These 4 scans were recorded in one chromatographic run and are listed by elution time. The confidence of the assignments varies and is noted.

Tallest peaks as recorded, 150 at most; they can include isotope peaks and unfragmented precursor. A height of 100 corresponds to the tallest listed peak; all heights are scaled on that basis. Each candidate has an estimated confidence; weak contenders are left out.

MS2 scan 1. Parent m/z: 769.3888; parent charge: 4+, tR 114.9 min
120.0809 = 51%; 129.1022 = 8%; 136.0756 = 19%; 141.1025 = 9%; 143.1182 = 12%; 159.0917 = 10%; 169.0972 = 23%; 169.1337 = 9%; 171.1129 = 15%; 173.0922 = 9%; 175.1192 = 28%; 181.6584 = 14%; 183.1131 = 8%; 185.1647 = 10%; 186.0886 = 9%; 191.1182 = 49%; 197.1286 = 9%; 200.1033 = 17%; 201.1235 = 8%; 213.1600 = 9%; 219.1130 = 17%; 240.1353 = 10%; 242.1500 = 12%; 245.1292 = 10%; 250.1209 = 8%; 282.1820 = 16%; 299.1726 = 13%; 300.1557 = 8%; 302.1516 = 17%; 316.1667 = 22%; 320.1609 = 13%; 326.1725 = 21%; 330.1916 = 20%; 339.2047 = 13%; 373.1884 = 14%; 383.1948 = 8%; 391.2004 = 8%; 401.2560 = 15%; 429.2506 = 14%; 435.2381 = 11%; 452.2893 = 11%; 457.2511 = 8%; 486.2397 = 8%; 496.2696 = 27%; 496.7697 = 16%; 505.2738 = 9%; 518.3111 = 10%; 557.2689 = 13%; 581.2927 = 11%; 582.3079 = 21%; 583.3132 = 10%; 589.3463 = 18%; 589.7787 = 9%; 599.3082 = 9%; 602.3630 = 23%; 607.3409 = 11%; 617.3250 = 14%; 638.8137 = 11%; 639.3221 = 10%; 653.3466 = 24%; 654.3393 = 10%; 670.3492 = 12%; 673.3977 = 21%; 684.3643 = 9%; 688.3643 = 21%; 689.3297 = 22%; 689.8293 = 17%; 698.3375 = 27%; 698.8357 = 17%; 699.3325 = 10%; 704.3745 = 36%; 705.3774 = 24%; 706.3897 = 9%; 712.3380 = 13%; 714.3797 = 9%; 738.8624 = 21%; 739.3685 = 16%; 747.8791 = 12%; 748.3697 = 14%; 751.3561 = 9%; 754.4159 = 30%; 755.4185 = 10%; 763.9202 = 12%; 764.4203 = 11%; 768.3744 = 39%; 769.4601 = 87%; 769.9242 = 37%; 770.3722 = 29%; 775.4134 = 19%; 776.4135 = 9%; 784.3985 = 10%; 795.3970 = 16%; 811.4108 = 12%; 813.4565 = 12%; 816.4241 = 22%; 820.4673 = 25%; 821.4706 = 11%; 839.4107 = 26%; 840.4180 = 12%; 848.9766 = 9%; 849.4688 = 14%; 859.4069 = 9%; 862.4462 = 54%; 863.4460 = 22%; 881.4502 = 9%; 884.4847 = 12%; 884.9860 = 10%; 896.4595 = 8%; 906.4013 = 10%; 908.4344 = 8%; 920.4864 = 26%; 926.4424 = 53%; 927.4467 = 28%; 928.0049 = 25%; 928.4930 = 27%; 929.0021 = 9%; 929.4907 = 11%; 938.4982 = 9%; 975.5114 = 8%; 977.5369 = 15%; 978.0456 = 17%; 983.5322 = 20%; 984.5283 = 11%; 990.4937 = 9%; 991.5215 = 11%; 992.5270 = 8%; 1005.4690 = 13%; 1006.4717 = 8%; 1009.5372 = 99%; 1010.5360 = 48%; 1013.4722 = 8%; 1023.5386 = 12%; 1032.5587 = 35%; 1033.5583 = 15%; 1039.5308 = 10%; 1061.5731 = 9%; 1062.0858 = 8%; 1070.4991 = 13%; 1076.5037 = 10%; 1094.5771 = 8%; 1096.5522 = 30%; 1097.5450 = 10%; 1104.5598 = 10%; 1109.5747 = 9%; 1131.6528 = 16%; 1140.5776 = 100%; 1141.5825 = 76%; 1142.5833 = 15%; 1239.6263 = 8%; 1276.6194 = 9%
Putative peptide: AFTAVEEHQGPVEVLVSNAGLSADAFLM[+15.9949]R (90%)
Chemical formula: C135H212N36O44S
Monoisotopic mass: 3073.5179 Da
Cleavages seen: 14 of 28
Peak identities: {"175.1192": "y1", "435.2381": "y3", "582.3079": "y4", "653.3466": "y5", "839.4107": "y7", "926.4424": "y8", "1039.5308": "y9", "1096.5522": "y10", "219.1130": "b2", "320.1609": "b3", "391.2004": "b4", "1013.4722": "b9", "1070.4991": "b10", "698.3375": "b13 2+", "518.3111": "y4-CH4SO", "589.3463": "y5-CH4SO", "704.3745": "y6-CH4SO", "751.3561": "y6-NH3", "775.4134": "y7-CH4SO", "862.4462": "y8-CH4SO", "908.4344": "y8-H2O", "896.4595": "y17-NH3 2+", "302.1516": "b3-H2O", "373.1884": "b4-H2O", "689.3297": "b13-H2O 2+", "738.8624": "b14-H2O 2+", "795.3970": "b15-H2O 2+", "1109.5747": "b22-H2O 2+", "191.1182": "a2", "242.1500": "internal AGL", "300.1557": "internal AVE", "326.1725": "internal PVE", "383.1948": "internal GPVE", "120.0809": "imm F", "583.3132": "y4 iso1", "689.8293": "b13-H2O 2+ iso1", "698.8357": "b13 2+ iso1", "699.3325": "b13 2+ iso2", "705.3774": "y6-CH4SO iso1", "739.3685": "b14-H2O 2+ iso1", "776.4135": "y7-CH4SO iso1", "840.4180": "y7 iso1", "863.4460": "y8-CH4SO iso1", "927.4467": "y8 iso1"}
Probably co-isolated: VLIHQPSLSGVIQGQFSDLEIQAAEIER/4 at m/z 770.16, with b2 213.1600, y5 617.3250, y6 688.3643, y7 816.4241, b11 1131.6528

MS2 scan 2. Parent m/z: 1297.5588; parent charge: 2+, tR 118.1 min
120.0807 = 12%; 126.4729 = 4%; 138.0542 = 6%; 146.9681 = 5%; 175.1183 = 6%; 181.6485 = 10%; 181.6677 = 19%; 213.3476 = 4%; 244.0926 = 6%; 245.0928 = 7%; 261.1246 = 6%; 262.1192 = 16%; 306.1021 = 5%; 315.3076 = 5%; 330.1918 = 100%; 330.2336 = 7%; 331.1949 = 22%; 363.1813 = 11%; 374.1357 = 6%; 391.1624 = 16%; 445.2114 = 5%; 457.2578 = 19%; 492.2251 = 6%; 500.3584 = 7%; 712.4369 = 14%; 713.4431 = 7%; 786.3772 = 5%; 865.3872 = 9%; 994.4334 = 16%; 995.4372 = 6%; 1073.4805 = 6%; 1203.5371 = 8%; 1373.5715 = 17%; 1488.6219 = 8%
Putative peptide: FNEVAELMATDYTDELMEEMGR (90%)
Chemical formula: C109H168N26O41S3
Monoisotopic mass: 2593.1022 Da
Cleavages seen: 8 of 21
Peak identities: {"175.1183": "y1", "363.1813": "y3", "492.2251": "y4", "865.3872": "y7", "994.4334": "y8", "1373.5715": "y11", "262.1192": "b2", "391.1624": "b3", "245.0928": "b2-NH3", "374.1357": "b3-NH3", "786.3772": "b7-NH3", "1203.5371": "b11-H2O", "445.2114": "internal AELM", "120.0807": "imm F", "995.4372": "y8 iso1"}

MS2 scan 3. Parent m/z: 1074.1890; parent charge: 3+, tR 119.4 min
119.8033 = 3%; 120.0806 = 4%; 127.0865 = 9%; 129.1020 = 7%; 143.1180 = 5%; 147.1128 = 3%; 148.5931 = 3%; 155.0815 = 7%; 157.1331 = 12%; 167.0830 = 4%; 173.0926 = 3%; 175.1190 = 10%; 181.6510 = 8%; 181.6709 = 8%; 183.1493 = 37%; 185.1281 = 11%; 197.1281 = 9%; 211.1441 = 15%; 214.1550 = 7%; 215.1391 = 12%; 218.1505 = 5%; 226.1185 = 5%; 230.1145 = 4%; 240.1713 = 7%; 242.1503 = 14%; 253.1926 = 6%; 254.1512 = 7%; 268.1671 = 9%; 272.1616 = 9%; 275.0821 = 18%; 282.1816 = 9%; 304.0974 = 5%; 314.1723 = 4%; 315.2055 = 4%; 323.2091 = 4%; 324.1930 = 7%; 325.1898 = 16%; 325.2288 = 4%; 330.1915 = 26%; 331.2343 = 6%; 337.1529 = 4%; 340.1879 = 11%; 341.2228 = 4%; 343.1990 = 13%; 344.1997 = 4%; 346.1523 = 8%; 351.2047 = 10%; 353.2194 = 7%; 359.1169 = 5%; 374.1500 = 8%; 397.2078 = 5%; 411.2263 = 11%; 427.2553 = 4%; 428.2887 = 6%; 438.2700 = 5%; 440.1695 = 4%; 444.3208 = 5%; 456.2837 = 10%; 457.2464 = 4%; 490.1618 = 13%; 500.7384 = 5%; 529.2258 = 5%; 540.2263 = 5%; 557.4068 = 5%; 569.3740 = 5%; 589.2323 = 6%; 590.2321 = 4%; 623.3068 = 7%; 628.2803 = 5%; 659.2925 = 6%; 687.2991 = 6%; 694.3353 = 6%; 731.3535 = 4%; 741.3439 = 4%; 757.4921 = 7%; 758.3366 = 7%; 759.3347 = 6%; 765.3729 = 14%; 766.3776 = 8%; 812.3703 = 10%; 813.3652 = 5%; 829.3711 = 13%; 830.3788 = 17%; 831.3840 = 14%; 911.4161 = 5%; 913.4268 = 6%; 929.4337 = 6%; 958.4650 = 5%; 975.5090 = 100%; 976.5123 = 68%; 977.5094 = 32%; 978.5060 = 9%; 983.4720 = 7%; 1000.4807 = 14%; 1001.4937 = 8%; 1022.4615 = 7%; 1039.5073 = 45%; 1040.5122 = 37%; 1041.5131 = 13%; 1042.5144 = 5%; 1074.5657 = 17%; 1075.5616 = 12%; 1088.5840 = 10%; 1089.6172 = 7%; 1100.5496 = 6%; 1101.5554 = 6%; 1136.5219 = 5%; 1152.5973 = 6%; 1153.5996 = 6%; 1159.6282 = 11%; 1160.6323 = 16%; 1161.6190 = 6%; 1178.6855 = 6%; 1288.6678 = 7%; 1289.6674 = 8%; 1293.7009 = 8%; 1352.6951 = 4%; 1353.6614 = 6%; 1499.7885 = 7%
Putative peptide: QIVMGDADVAVC[+57.0215]GGVEGPIEALPIAAFSM[+15.9949]MR (50%); else QIVMGDADVAVC[+57.0215]GGVEGPIEALPIAAFSMM[+15.9949]R (40%)
Peak identities for the leading candidate: {"175.1190": "y1", "540.2263": "y4", "687.2991": "y5", "758.3366": "y6", "829.3711": "y7", "1039.5073": "y9", "1152.5973": "y10", "1352.6951": "y12", "242.1503": "b2", "341.2228": "b3", "830.3788": "b8", "929.4337": "b9", "1000.4807": "b10", "694.3353": "y6-CH4SO", "765.3729": "y7-CH4SO", "975.5090": "y9-CH4SO", "1159.6282": "y11-CH4SO", "323.2091": "b3-H2O", "324.1930": "b3-NH3", "812.3703": "b8-H2O", "911.4161": "b9-H2O", "983.4720": "b10-NH3", "214.1550": "a2", "268.1671": "internal GPI", "275.0821": "internal C[+57.0215]GG", "282.1816": "internal ALP", "304.0974": "internal MGD", "314.1723": "internal IEA", "340.1879": "internal PIE", "344.1997": "internal IVM", "353.2194": "internal PIAA", "374.1500": "internal VC[+57.0215]GG", "397.2078": "internal EGPI", "411.2263": "internal PIEA", "427.2553": "internal IEAL", "120.0806": "imm F", "759.3347": "y6 iso1", "766.3776": "y7-CH4SO iso1", "831.3840": "b8 iso1", "976.5123": "y9-CH4SO iso1", "977.5094": "y9-CH4SO iso2", "978.5060": "y9-CH4SO iso3", "1040.5122": "y9 iso1", "1041.5131": "y9 iso2", "1042.5144": "y9 iso3", "1153.5996": "y10 iso1", "1160.6323": "y11-CH4SO iso1"}
Probably co-isolated: ALITGITGQDGSYLAELLLAK/2 at m/z 1074.10, with y1 147.1128, b2 185.1281, y2 218.1505, y3 331.2343, y4 444.3208, b5 456.2837, y5 557.4068

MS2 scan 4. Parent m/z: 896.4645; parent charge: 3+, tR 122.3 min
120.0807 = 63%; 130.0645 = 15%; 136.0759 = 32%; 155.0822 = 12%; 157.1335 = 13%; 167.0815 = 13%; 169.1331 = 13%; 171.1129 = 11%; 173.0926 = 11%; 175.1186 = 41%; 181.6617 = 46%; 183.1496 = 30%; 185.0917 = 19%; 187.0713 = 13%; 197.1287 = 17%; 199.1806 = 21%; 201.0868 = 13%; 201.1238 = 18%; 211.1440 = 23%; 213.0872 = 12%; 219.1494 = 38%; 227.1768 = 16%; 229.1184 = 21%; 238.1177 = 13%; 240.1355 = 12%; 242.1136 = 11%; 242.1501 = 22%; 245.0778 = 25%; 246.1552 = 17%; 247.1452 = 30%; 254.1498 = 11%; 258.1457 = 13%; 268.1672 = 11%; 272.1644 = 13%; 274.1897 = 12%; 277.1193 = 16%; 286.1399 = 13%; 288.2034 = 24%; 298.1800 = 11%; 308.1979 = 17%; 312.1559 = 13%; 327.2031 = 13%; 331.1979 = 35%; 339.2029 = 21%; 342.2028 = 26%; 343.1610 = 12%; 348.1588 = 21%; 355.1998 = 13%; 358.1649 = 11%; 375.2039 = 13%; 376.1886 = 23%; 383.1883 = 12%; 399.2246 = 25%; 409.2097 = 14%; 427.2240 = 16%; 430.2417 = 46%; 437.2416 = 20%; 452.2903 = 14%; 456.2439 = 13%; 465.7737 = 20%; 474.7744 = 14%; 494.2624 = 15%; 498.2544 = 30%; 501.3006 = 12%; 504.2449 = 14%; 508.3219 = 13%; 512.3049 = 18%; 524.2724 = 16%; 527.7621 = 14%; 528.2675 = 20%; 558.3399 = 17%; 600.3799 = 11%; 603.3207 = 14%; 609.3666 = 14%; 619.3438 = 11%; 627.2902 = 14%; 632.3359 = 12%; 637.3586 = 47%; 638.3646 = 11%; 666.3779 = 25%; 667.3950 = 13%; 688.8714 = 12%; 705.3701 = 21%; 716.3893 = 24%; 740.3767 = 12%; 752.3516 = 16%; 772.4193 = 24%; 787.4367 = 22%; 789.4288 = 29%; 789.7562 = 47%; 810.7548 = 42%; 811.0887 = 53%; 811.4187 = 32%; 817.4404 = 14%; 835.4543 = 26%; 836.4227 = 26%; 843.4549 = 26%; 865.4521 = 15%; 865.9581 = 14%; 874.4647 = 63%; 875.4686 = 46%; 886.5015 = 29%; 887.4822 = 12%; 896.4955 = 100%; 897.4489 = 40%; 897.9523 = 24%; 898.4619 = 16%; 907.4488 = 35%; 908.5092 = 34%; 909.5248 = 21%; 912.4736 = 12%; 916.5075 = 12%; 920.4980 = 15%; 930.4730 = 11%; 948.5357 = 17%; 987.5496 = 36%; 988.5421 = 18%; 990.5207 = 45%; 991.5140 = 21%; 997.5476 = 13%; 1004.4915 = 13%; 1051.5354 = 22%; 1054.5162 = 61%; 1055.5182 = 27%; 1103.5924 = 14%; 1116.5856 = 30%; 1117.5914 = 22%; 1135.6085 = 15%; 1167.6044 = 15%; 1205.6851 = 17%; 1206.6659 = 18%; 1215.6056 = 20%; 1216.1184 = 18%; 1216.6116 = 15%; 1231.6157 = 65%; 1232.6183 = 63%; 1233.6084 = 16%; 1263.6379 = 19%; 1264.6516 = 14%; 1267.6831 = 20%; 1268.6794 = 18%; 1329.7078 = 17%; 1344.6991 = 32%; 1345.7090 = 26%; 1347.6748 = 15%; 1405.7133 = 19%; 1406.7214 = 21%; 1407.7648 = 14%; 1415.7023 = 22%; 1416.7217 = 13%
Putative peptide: SGLPPLESIPTLADEIFAMM[+15.9949]KPSAR (95%)
Chemical formula: C119H195N29O37S2
Monoisotopic mass: 2686.3710 Da
Cleavages seen: 12 of 24
Peak identities: {"175.1186": "y1", "246.1552": "y2", "430.2417": "y4", "558.3399": "y5", "705.3701": "y6", "836.4227": "y7", "907.4488": "y8", "1054.5162": "y9", "527.7621": "y9 2+", "1167.6044": "y10", "1215.6056": "y22 2+", "810.7548": "y22 3+", "258.1457": "b3", "355.1998": "b4", "1205.6851": "b12", "772.4193": "y7-CH4SO", "843.4549": "y8-CH4SO", "990.5207": "y9-CH4SO", "1347.6748": "y12-CH4SO", "1263.6379": "y23-NH3 2+", "240.1355": "b3-H2O", "327.2031": "a4", "120.0807": "imm F", "811.0887": "y22 3+ iso1", "811.4187": "y22 3+ iso2", "1055.5182": "y9 iso1"}
Probably co-isolated: LLDVAPGIAIVDEAYGEFSSQPSAVSLVEEYPSK/4 at m/z 895.95, with b2 227.1768, y3 331.1979, b3 342.2028, y4 494.2624, b5 512.3049, b7 666.3779, y6 752.3516, y9 1051.5354, y13 1405.7133

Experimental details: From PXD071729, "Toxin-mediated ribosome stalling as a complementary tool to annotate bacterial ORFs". The sample originates from Mycobacterium tuberculosis H37Rv. Proteins were proteolysed with trypsin. The mass spectrometer was Orbitrap Eclipse.